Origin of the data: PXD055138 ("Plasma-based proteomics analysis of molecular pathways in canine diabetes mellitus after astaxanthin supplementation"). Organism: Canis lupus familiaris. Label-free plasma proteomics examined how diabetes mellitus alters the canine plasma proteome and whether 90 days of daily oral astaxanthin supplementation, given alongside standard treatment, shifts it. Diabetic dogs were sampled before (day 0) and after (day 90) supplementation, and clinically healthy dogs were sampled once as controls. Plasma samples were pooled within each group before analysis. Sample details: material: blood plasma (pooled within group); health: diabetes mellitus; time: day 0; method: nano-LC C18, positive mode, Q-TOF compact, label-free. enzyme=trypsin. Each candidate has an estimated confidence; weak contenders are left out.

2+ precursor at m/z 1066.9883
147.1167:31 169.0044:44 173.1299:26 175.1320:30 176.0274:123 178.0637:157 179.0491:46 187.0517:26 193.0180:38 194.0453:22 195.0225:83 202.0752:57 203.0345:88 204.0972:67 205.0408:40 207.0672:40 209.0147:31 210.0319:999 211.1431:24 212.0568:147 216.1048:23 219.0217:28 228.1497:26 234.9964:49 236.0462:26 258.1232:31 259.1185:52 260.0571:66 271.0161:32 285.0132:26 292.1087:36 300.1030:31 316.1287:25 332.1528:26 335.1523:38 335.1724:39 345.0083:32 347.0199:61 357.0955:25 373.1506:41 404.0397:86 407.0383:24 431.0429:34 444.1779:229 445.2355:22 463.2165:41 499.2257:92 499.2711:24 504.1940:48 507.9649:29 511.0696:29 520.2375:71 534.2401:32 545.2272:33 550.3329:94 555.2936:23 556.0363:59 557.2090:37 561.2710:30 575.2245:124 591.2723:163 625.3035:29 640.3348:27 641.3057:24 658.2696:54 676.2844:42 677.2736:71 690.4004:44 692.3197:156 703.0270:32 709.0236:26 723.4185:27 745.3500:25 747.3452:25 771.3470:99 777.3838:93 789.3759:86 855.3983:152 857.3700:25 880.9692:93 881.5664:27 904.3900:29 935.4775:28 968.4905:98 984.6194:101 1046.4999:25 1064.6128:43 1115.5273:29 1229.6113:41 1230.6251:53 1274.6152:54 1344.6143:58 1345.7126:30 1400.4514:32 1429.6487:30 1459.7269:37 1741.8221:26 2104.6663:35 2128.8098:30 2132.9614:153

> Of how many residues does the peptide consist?
20 residues long.

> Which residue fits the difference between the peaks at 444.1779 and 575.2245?
The peaks are 131.0466 apart, matching methionine (M) with residue mass 131.0405.

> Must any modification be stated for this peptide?
Yes, the peptide is modified: carbamidomethylation on C19.

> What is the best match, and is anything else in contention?
GEADAMTLDGGFIYTAGQC[Carbamidomethyl]R (99%)

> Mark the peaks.
335.1523 [y2], 463.2165 [y3], 520.2375 [y4], 591.2723 [y5], 692.3197 [y6], 855.3983 [y7], 968.4905 [y8], 1115.5273 [y9], 1229.6113 [y11], 1344.6143 [y12], 258.1232 [b3], 373.1506 [b4], 444.1779 [b5], 575.2245 [b6], 676.2844 [b7], 789.3759 [b8], 904.3900 [b9], 557.2090 [b6-H2O], 658.2696 [b7-H2O], 771.3470 [b8-H2O], 2132.9614 [prec], 1230.6251 [y11 isotope]

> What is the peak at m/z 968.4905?
What appears at m/z 968.4905 is y8, namely the last 8 residues (IYTAGQCR), charge 1+.

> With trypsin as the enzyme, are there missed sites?
Count: 0.

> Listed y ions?
y2, y3, y4, y5, y6, y7, y8, y9, y11 and y12.